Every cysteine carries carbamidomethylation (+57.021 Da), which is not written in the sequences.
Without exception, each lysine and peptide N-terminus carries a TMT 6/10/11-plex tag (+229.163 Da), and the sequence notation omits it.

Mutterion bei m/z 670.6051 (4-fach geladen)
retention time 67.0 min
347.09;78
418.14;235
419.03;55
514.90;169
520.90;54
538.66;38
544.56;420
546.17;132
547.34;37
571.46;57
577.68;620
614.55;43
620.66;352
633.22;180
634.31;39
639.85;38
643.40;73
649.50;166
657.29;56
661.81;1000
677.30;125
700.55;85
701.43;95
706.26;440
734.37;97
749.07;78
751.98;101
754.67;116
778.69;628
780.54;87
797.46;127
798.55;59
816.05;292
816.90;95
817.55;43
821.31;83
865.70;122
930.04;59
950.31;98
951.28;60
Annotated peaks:
mz,ion
347.09,y3+
418.14,y4+
546.17,y5+
633.22,y6+
734.37,y7+
821.31,y8+
950.31,y9+
639.85,y13++
701.43,b10++
751.98,b11++
780.54,b12++
816.05,b13++
865.70,b14++
930.04,b15++
419.03,y4+ M+1
547.34,y5+ M+1
634.31,y6+ M+1
951.28,y9+ M+1
Best candidate: KAEGATLSNATGAVESTSQAGDR [high]
Chemical formula: C104[13C]8H189N31[15N]2O42
Calculated mass: 2678.3877 Da
Mass error: +1.3 ppm
Share of listed intensity explained: 28%
From protein: Protein kinase C and casein kinase substrate in neurons protein 1 (Pacsin1, Q61644)
Protein positions: 319-341
Organism: Mus musculus
Order not shown by the fragments: K1-A10, G21-R23

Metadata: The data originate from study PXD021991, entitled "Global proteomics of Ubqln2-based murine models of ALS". The study covers Homo sapiens and Mus musculus. Sample details: material: hippocampus; tmt channels: Ubqln2 knockout and wild type littermates mixed; method: TMT10-plex SPS-MS3, Orbitrap Fusion; fraction: 4. Protease: trypsin. How were the ions fragmented? By CID. Fragment masses are of low resolution, good to about 0.5 m/z.